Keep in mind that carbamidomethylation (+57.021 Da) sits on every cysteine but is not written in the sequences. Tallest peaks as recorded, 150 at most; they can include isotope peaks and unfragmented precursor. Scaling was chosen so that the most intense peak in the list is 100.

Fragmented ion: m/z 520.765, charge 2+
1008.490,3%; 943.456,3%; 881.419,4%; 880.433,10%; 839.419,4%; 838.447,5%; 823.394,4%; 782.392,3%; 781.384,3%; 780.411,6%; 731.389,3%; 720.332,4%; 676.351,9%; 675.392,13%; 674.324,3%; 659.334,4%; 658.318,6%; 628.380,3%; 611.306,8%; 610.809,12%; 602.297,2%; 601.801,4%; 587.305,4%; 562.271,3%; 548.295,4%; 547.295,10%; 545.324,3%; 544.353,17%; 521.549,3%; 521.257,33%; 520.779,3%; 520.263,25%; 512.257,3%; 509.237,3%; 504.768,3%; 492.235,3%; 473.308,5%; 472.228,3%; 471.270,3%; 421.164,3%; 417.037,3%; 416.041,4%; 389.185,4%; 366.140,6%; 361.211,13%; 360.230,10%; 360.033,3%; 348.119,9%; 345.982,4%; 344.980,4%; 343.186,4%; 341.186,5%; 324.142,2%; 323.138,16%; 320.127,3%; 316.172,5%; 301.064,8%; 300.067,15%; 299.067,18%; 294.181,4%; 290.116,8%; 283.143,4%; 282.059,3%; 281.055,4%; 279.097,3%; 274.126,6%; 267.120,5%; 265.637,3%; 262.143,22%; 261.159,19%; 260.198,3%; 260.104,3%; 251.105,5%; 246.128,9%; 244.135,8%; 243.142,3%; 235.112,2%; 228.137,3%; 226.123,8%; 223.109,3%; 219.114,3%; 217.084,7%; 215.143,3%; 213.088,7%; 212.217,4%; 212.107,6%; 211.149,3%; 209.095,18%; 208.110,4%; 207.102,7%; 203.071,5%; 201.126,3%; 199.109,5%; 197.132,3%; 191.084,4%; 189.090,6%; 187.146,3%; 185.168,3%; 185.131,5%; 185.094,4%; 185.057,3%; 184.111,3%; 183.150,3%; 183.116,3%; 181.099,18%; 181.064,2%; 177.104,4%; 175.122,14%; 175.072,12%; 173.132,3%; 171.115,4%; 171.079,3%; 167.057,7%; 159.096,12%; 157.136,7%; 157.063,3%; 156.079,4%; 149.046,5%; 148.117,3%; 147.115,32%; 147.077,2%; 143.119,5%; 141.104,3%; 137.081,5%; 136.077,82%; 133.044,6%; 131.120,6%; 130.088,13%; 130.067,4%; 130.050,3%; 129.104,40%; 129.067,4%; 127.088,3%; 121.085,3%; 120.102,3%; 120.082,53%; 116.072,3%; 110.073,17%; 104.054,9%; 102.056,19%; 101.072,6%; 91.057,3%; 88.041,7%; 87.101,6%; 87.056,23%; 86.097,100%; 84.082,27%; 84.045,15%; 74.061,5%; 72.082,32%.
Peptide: DSYMAIVNK
Chance of being right: 98%
Modifications: none; Formula: C45H73N11O15S; Cleavages seen: 7 of 8; Neutral mass: 1039.515 Da; Termini: one end was not made by the enzyme
Peak labels: 72.082 (Imm-V), 84.082 (Imm-K-NH3), 86.097 (Imm-L/I), 87.056 (Imm-N), 87.101 (Imm-L/I 13C), 88.041 (a1), 104.054 (Imm-M), 129.104 (y1-H2O), 130.088 (y1-NH3), 136.077 (Imm-Y), 137.081 (Imm-Y 13C), 147.115 (y1), 148.117 (y1 13C), 175.072 (a2), 185.057 (b2-H2O), 203.071 (b2), 244.135 (y2-NH3), 261.159 (y2), 316.172 (MAI internal), 348.119 (b3-H2O), 360.230 (y3), 366.140 (b3), 473.308 (y4), 512.257 (precursor-NH3++), 544.353 (y5), 675.392 (y6), 838.447 (y7)

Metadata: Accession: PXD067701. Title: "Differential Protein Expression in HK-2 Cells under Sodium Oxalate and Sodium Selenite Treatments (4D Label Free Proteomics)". The sample originates from Homo sapiens. Sample details: strain: HK-2; material: cells. Digestion enzyme: trypsin. Mass spectrometer: Q Exactive. Fragmentation method: HCD.